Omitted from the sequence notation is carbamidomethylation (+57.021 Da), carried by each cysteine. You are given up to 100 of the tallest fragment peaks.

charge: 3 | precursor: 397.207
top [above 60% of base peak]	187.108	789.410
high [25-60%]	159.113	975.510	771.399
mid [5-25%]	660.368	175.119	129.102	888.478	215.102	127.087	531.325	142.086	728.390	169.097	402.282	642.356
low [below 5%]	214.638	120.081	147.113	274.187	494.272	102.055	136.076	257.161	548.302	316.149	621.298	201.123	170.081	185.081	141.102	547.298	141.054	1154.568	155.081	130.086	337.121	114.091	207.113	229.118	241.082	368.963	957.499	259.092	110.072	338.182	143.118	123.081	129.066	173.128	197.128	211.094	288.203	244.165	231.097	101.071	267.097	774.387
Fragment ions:
m/z 102.055: imm E
m/z 175.119: y1
m/z 187.108: a2
m/z 201.123: internal VE-28
m/z 215.102: b2
m/z 229.118: internal VE
m/z 231.097: internal EE-28
m/z 241.082: internal EE-18
m/z 257.161: y2-17
m/z 259.092: internal EE
m/z 274.187: y2
m/z 316.149: internal SVE
m/z 402.282: y3
m/z 531.325: y4
m/z 642.356: y5-18
m/z 660.368: y5
m/z 771.399: y6-18
m/z 789.410: y6
m/z 888.478: y7
m/z 957.499: y8-18
m/z 975.510: y8
Match: DVSVEEEKVR [very strong]
Modified residues: none; Calculated mass: 1188.5986 Da

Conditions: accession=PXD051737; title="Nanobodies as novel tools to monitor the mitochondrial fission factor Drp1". The sample material stems from Homo sapiens. The sample: strain: U2OS; material: cell lysate pull-down (bound fraction); extract: nanotrap immunoprecipitation. Enzyme used for proteolysis: trypsin. The instrument in this experiment was Q Exactive HF. Where isotope peaks gave a fragment's charge, it was converted to its singly charged m/z.